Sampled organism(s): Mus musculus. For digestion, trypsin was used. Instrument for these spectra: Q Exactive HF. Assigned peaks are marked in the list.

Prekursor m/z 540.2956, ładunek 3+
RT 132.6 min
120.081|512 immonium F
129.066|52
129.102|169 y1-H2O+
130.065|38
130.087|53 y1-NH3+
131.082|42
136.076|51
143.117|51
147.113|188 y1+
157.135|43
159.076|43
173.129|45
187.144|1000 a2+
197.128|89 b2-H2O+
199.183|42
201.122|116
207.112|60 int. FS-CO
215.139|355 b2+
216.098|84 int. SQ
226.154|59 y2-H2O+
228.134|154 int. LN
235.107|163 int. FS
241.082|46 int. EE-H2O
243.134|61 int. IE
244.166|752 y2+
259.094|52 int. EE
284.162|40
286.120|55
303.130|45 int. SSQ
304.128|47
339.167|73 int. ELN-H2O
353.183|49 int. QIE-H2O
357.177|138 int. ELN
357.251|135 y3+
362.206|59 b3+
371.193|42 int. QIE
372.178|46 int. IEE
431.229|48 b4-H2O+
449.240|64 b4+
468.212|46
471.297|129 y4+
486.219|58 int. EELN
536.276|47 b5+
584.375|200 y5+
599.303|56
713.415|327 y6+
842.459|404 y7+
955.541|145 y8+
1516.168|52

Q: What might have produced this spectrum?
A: TLFSSQIEELNLPK
Estimated probability: 0.99
Lower-ranked matches: none found

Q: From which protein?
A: Serine (or cysteine) peptidase inhibitor, clade A, member 3K (Serpina3k, A0A0R4J0I1), residues 301 to 314.

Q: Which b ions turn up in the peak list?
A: b2, b3, b4 and b5.

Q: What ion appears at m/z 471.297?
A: The annotation at m/z 471.297 is y4+, which stands for the last 4 residues (NLPK), charge 1+.

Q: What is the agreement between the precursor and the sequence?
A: By calculation the m/z is 540.2944, which means an error of +2.2 ppm.